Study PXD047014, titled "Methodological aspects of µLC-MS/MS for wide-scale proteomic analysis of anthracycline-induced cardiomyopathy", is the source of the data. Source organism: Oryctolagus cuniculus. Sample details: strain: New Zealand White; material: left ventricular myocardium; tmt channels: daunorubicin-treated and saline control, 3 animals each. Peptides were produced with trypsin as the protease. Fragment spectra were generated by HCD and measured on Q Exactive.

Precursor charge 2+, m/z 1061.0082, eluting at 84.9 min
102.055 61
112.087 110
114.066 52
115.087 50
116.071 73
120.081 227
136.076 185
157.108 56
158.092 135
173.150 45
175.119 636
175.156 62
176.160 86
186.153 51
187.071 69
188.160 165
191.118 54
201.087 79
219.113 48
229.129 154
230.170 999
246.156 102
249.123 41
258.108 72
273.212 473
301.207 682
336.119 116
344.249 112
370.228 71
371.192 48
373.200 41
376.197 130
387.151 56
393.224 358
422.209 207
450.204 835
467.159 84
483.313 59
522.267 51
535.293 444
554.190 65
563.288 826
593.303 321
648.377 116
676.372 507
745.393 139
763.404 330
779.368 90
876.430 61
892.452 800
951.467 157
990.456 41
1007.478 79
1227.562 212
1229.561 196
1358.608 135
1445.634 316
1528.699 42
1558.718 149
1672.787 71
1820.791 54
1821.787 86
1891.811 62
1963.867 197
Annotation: 175.119 (y1), 246.156 (y2), 393.224 (y3), 522.267 (y4), 593.303 (y5), 779.368 (y7), 892.452 (y8), 1007.478 (y9), 1227.562 (y11), 1358.608 (y12), 1445.634 (y13), 1558.718 (y14), 1820.791 (y16), 301.207 (b1), 450.204 (b2), 563.288 (b3), 676.372 (b4), 763.404 (b5), 951.467 (b7), 1229.561 (b9), 1528.699 (b12), 157.108 (y1-H2O), 158.092 (y1-NH3), 229.129 (y2-NH3), 376.197 (y3-NH3), 990.456 (y9-NH3), 745.393 (b5-H2O), 876.430 (b6-H2O), 273.212 (a1), 422.209 (a2), 535.293 (a3), 648.377 (a4), 187.071 (int GE), 191.118 (int FA-CO), 201.087 (int EA), 219.113 (int FA), 258.108 (int GEA), 336.119 (int GYD), 371.192 (int LGEA), 387.151 (int GEAE), 467.159 (int MGYD), 102.055 (imm E), 112.087 (imm R-NH3), 120.081 (imm F), 136.076 (imm Y), 230.170 (tag ion), 1821.787 (y16 13C)
Candidate sequences:
#1 [+229.1629]-AC[+45.9877]LISMGYDLGEAEFAR, very high, 99%
PTMs: a TMT 6/10/11-plex tag on the N-terminus and methylthio (MMTS) blocking on C2; Theoretical neutral mass: 2119.9944 Da; Bonds covered: 15 of 16; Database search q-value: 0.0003; From protein: F-actin cross-linking protein (ACTN2, G1TEM1); Protein positions: 779-795